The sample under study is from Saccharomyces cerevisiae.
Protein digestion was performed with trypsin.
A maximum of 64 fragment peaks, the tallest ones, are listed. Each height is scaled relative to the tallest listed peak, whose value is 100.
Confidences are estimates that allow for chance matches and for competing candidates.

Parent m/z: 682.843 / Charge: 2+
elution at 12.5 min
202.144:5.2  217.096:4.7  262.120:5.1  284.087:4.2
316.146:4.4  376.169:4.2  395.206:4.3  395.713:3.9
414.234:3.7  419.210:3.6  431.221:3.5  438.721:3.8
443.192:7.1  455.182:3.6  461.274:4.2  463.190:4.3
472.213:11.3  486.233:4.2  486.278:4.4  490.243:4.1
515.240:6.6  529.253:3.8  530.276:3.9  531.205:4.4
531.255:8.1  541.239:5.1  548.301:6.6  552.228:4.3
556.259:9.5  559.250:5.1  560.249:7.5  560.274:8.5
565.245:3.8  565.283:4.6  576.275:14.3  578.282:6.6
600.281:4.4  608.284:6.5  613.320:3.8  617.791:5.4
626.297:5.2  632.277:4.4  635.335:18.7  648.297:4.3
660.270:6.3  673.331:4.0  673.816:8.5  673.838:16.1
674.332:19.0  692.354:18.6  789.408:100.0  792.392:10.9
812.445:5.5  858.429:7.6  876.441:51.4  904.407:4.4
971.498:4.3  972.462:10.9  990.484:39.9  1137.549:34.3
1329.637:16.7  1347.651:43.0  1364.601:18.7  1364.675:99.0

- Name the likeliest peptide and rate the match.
  1. LNFNSPGSSGGISK | firm, 99%

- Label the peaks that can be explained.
  461.274: y5; 548.301: y6; 635.335: y7; 692.354: y8; 789.408: y9; 395.206: y9^2; 876.441: y10; 438.721: y10^2; 990.484: y11; 1137.549: y12; 626.297: y13^2; 576.275: b5; 673.331: b6; 904.407: b9; 858.429: y10-H2O; 972.462: y11-H2O; 560.274: y12-H2O^2; 617.791: y13-NH3^2; 472.213: b4-NH3; 559.250: b5-NH3; 673.838: precursor-H2O^2; 674.332: precursor-NH3^2; 1364.675: precursor; 262.120: int. NF; 463.190: int. NFNS

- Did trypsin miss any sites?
  The peptide contains none.

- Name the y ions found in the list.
  y5, y6, y7, y8, y9, y10, y11, y12 and y13.